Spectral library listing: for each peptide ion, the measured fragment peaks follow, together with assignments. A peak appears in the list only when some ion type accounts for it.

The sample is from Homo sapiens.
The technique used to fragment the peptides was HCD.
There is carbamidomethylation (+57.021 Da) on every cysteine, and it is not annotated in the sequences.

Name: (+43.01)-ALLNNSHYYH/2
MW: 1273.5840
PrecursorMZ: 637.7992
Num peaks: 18
200.139 14 a2
228.134 100 b2
319.139 16 y2
341.218 14 b3
453.183 8 NNSH internal
467.693 18 y7²⁺
482.203 18 y3
515.722 10 y8-NH3²⁺
524.234 37 y8²⁺
572.266 10 y9-NH3²⁺
580.776 21 y9²⁺
619.260 16 y4
706.292 17 y5
820.334 24 y6
917.354 17 y7-NH3
934.377 72 y7
1047.454 37 y8
1119.516 8 b9
Confidence in the match: firm, 99%

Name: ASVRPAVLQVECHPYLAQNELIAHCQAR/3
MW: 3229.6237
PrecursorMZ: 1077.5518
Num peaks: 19
175.120 28 y1
261.124 31 PY internal
414.245 31 b4
461.779 29 b9²⁺
534.246 38 y4
671.303 49 y5
681.399 24 b7
724.376 53 b13²⁺
742.341 91 y6
854.435 85 b15²⁺
855.423 45 y7
892.450 100 y15²⁺
910.978 60 b16²⁺
922.549 55 b9
946.495 34 b17²⁺
968.510 64 y8
1010.523 35 b18²⁺
1132.062 28 b20²⁺
1150.657 64 b11
Confidence in the match: firm, 99%